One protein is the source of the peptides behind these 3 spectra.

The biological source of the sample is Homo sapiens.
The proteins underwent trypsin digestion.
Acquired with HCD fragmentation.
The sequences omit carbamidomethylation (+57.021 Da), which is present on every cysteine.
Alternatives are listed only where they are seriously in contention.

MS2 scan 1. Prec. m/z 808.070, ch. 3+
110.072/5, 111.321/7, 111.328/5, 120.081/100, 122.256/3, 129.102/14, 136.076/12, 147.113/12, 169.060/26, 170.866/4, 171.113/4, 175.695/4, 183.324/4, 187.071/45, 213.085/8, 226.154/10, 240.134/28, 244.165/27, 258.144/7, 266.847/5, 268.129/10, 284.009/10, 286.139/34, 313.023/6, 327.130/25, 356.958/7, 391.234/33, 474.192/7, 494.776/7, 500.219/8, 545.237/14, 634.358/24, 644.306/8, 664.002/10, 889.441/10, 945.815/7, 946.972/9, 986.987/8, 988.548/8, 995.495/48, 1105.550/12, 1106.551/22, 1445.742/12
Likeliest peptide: EGVFPDNFAVQINELDKDFPK
Confidence in the match: secure
Competing matches: none close
Fragment matches:
mz,ion
120.081,imm. F
129.102,y1-H2O+
147.113,y1+
169.060,b2-H2O+
171.113,internal AV
187.071,b2+
213.085,internal PD
226.154,y2-H2O+
244.165,y2+
258.144,a3+
268.129,b3-H2O+
286.139,b3+
327.130,internal PDN
391.234,y3+
545.237,internal PDNFA
634.358,y5+
644.306,internal PDNFAV
946.972,y16++
986.987,y17-NH3++
995.495,y17++
1105.550,y9+

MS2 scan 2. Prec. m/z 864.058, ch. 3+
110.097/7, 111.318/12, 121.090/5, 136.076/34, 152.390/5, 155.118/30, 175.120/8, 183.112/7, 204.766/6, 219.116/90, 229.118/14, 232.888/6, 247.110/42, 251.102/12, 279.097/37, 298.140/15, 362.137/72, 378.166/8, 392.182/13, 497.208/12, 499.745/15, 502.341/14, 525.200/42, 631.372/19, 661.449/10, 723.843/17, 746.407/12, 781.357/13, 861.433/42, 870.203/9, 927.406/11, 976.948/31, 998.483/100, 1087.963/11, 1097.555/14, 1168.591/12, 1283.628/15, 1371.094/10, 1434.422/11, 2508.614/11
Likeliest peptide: M(+15.99)VDYIVEYDYDAVHDDELTIR
Confidence in the match: secure
Competing matches: none close
Fragment matches:
mz,ion
136.076,imm. Y
175.120,y1+
183.112,b2-CH4SO+
219.116,a2+
229.118,internal VE
247.110,b2+
251.102,internal DY-CO
279.097,internal DY
298.140,b3-CH4SO+
362.137,b3+
378.166,internal VDY
392.182,internal DYI
497.208,a4+
499.745,y8++
502.341,y4+
525.200,b4+
631.372,y5+
723.843,y12++
746.407,y6+
781.357,y13++
861.433,y7+
927.406,y15++
976.948,y16++
998.483,y8+
1097.555,y9+
1168.591,y10+
1283.628,y11+

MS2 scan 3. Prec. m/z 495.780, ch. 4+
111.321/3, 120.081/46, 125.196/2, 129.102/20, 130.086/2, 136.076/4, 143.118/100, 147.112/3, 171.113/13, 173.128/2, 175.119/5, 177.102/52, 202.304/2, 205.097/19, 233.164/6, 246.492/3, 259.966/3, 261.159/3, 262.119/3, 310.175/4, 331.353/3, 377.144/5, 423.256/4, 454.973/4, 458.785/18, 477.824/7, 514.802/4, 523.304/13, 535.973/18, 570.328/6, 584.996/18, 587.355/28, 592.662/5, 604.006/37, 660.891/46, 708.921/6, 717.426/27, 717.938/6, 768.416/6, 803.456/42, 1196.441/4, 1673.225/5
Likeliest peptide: GIGFGDIFKEGSVKLRTR
Confidence in the match: secure
Competing matches: none close
Fragment matches:
mz,ion
120.081,imm. F
143.118,a2+
171.113,b2+
175.119,y1+
177.102,internal GF-CO
205.097,internal GF
233.164,internal IF-CO
261.159,internal IF
262.119,internal GFG
377.144,internal GFGD
458.785,y8++
523.304,y9++
535.973,y14+++
584.996,y15+++
587.355,y10++
604.006,y16+++
660.891,y11++
708.921,y12-NH3++
717.426,y12++
803.456,y14++

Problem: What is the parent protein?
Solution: CD2-associated protein (CD2AP, Q9Y5K6).

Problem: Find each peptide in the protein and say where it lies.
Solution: MVDYIVEYDYDAVHDDELTIR (1-21), GIGFGDIFKEGSVKLRTR (213-230), EGVFPDNFAVQINELDKDFPK (317-337).

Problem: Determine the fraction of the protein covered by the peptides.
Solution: Coverage: 60 of 639 residues, 9%.